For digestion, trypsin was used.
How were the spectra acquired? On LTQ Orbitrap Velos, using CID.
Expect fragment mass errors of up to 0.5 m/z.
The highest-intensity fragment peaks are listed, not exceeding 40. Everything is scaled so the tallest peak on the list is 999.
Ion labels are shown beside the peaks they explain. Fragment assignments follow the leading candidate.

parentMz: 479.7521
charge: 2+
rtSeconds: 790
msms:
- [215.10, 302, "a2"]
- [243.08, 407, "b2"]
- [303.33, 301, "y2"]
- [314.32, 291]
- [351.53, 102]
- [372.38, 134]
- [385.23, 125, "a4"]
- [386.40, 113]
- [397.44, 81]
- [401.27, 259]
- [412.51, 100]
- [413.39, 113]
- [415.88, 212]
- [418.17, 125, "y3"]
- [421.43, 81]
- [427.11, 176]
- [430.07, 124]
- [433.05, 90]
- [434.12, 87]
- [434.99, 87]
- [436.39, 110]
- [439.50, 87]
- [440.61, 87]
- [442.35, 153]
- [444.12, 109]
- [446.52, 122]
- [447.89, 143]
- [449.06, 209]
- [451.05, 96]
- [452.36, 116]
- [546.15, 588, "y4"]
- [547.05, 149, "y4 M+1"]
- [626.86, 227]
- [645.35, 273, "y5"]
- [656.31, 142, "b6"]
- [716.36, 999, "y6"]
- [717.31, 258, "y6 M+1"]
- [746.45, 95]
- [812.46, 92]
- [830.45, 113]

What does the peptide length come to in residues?
It contains 8 residues.

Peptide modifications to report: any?
No modifications to list.

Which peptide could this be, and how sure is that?
LEAVQDQR (confidence 0.99)